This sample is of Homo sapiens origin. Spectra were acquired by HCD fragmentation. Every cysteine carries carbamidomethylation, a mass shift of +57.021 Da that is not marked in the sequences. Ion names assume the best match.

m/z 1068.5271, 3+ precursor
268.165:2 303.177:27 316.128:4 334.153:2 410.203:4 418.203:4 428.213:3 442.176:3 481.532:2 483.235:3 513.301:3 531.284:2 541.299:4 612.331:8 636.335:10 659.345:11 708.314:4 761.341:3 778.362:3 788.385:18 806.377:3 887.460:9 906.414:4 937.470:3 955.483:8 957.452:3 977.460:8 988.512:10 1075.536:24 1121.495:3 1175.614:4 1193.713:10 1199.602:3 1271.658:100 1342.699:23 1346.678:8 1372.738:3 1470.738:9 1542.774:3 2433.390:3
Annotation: y2 303.177; y3 418.203; y4 531.284; y5 659.345; y6 788.385; y7 887.460; y8 988.512; y9 1075.536; y11 1271.658; y11²⁺ 636.335; y12 1342.699; y14 1542.774; b4 428.213; b5 541.299; b6 612.331; b9 955.483; b11 1199.602; b12 1346.678; b4-H2O 410.203; b9-H2O 937.470; a5 513.301; APV internal 268.165; WE internal 316.128; FW internal 334.153
Best match: ELQGLATNQPFFWEAQ(+0.98)APVSTVEQLDQR
Posterior probability: 95%
Not ruled out: ELQGLATNQPFFWEAQAPVSTVEQLDQR selected as M+1 (confidence 5%)
Mods: deamidation on Q16 | Formula: C143H215N37O47 | Precursor error: +0.7 ppm | Share of listed intensity explained: 81% | Bonds covered: 17 of 27 | Protein match: Probable ATP-dependent RNA helicase DDX49 (DDX49, Q9Y6V7) | Location: 195-222 | Order not shown by the fragments: E1-G4, T7-Q9, P10-F11, W13-E14, A15-Q16, P18-V19, Q27-R28